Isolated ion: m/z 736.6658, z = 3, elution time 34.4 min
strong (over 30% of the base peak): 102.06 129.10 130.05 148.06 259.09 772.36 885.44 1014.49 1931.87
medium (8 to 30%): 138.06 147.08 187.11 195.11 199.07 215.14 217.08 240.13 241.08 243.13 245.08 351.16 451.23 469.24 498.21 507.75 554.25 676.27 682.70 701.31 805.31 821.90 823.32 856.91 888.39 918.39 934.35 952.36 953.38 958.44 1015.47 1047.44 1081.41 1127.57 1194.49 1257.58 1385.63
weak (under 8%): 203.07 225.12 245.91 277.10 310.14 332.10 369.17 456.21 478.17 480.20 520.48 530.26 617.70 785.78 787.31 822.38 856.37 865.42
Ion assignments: E immonium 102.06 | y1-H2O 130.05 | y1 148.06 | internal ES-H2O 199.07 | internal SD 203.07 | internal LE-CO 215.14 | internal ES 217.08 | internal LE-H2O 225.12 | internal LE 243.13 | internal DE 245.08 | y2-H2O 259.09 | y2 277.10 | b7++ 351.16 | b10++ 507.75 | b7 701.31 | b8 772.36 | y7-H2O 805.31 | b15++ 821.90 | y7 823.32 | b16-NH3++ 856.91 | b16++ 865.42 | b9 885.44 | y8-H2O 934.35 | y8 952.36 | b10 1014.49 | y9 1081.41 | b11 1127.57 | y10 1194.49 | b13 1385.63 | b18 1931.87
Potential peptides: {"KGGQSNEALELEEKESSDEE": "secure"}
Molecular formula: C88H142N24O42 | Monoisotopic mass: 2206.9713 Da | Share of listed intensity explained: 68% | Bond coverage: 11 of 19 | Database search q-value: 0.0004 | Organism: Mus musculus | Measured neutral mass: 2206.976 Da | Order not fixed by the main ion series: K1-E7, K14-E15, S17-D18

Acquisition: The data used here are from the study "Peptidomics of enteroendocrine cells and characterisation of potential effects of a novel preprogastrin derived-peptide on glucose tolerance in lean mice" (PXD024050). Sample from Mus musculus. These peptides were analyzed without prior protease digestion. Recorded on Q Exactive.